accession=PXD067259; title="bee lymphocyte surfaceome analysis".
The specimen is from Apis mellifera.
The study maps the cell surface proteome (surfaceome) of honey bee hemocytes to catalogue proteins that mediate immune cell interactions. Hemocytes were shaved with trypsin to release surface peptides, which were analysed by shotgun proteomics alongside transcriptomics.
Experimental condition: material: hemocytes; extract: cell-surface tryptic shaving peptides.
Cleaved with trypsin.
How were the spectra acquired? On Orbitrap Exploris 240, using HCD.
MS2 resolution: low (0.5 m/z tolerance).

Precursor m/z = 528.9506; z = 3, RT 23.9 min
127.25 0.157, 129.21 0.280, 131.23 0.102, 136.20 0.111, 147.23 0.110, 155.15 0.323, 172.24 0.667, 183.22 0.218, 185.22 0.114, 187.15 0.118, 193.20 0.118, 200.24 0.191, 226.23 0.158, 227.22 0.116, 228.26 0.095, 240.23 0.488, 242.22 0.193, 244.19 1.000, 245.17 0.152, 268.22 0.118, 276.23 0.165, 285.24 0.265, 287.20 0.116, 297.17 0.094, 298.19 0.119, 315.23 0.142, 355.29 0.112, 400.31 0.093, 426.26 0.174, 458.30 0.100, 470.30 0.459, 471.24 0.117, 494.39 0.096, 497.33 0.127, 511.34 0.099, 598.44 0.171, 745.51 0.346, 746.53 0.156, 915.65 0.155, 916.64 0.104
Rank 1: GNLQADAGIFKPEPK [99%]
PTMs: none; Molecular formula: C71H113N19O22; Calculated monoisotopic mass: 1583.8308 Da; Precursor mass error: -0.5 ppm; Explained intensity: 61%; Neutral mass: 1583.830 Da; Order not shown by the fragments: G1-N2, Q4-A7
Annotation:
- y1, 147.23
- y2, 244.19
- y3++, 187.15
- y4, 470.30
- y5, 598.44
- y6, 745.51
- y7+++, 287.20
- y8, 915.65
- y8++, 458.30
- b2, 172.24
- b3, 285.24
- y1-H2O, 129.21
- y2-H2O, 226.23
- b2-NH3, 155.15
- b3-NH3, 268.22
- y3-H2O or b8-H2O++, 355.29
- y4 isotope, 471.24
- y6 isotope, 746.53
- y8 isotope, 916.64